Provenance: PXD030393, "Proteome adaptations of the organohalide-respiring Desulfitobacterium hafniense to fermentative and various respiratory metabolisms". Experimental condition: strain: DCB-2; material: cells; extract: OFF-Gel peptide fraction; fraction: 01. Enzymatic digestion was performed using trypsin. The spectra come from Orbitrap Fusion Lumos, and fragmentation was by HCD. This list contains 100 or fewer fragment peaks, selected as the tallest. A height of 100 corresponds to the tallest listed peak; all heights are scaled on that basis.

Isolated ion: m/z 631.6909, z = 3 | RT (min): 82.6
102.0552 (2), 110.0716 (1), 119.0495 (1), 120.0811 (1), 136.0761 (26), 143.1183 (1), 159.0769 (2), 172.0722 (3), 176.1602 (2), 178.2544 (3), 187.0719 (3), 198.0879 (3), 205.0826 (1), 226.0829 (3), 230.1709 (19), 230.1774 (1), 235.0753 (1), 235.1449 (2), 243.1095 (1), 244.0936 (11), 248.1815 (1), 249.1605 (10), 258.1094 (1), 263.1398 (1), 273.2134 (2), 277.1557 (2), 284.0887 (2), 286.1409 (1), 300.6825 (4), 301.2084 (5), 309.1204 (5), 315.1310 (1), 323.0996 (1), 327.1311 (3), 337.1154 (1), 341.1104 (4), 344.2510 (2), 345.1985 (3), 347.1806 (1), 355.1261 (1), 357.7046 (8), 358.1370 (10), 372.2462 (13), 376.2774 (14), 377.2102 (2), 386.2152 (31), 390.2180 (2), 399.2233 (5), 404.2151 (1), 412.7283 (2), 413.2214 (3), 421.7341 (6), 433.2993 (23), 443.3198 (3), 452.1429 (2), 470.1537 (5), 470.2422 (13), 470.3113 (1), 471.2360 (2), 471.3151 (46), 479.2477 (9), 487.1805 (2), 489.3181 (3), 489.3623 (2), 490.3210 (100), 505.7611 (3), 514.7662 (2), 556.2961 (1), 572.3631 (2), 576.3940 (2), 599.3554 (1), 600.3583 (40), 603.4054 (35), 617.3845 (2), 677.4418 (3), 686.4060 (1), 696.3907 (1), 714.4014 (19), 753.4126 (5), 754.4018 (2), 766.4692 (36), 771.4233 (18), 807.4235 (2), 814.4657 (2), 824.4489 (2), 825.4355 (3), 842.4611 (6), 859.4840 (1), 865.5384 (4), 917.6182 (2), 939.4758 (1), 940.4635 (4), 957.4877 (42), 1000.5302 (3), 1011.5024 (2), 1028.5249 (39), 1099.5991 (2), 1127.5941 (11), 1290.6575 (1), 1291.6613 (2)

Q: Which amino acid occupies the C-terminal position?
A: Lysine, written K.

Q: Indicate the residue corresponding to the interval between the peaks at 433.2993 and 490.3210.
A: The observed gap, 57.0217, agrees with the residue mass of glycine (G), 57.0215.

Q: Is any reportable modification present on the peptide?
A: Yes, it has a TMT 6/10/11-plex tag on the N-terminus and a TMT 6/10/11-plex tag on K15.

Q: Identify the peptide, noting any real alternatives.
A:
#1 [TMT6plex]-AAVENGADAVYLGGK[TMT6plex]: high

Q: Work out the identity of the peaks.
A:
  376.28 y1+
  433.30 y2+
  490.32 y3+
  603.41 y4+
  766.47 y5+
  865.54 y6+
  301.21 b1+
  372.25 b2+
  471.32 b3+
  600.36 b4+
  714.40 b5+
  771.42 b6+
  842.46 b7+
  957.49 b8+
  1028.52 b9+
  1127.59 b10+
  1290.66 b11+
  696.39 b5-H2O+
  753.41 b6-H2O+
  754.40 b6-NH3+
  824.45 b7-H2O+
  825.44 b7-NH3+
  939.48 b8-H2O+
  940.46 b8-NH3+
  1011.50 b9-NH3+
  273.21 a1+
  344.25 a2+
  443.32 a3+
  572.36 a4+
  686.41 a5+
  814.47 a7+
  1000.53 a9+
  1099.60 a10+
  159.08 AD-CO internal
  172.07 NG internal
  187.07 AD internal
  226.08 EN-H2O internal
  235.14 VY-CO internal
  243.11 NGA internal
  244.09 EN internal
  249.16 YL-CO internal
  258.11 ADA internal
  263.14 VY internal
  277.16 YL internal
  286.14 DAV internal
  315.13 GADA internal
  358.14 NGAD internal
  102.06 immonium E
  136.08 immonium Y
  230.17 whole tag
  1291.66 b11+ M+1

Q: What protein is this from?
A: Peptidase U32 (Dhaf_0229, B8G0M8), residues 26 to 40.